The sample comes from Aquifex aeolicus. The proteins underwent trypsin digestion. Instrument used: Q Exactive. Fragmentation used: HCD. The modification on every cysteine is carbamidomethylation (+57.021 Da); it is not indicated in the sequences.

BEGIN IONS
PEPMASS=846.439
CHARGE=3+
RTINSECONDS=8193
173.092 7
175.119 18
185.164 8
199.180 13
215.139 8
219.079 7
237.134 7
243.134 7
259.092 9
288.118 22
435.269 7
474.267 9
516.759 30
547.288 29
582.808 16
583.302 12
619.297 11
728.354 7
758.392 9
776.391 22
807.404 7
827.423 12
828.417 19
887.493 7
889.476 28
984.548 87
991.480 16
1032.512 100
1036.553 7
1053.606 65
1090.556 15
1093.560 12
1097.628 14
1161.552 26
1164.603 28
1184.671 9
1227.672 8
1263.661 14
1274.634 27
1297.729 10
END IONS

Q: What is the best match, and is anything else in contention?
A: VHPEAEIIFGAVLEPQEQDFIR
Confidence: near certain

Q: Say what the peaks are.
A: y1 (175.119); y3 (435.269); y6 (807.404); y8 (1032.512); y8^2 (516.759); y9 (1161.552); y10 (1274.634); b2 (237.134); b7 (776.391); b8 (889.476); b9 (1036.553); b10 (1093.560); b10^2 (547.288); b11 (1164.603); b11^2 (582.808); b12 (1263.661); b7-H2O (758.392); internal-EI-CO (215.139); internal-EI (243.134)

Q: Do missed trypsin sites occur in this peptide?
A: None were missed.

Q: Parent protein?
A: Cell division protein FtsZ (ftsZ, O66809), residues 283 to 304.

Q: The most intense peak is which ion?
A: The ion at m/z 1032.512 is y8, corresponding to the last 8 residues (PQEQDFIR), charge 1+.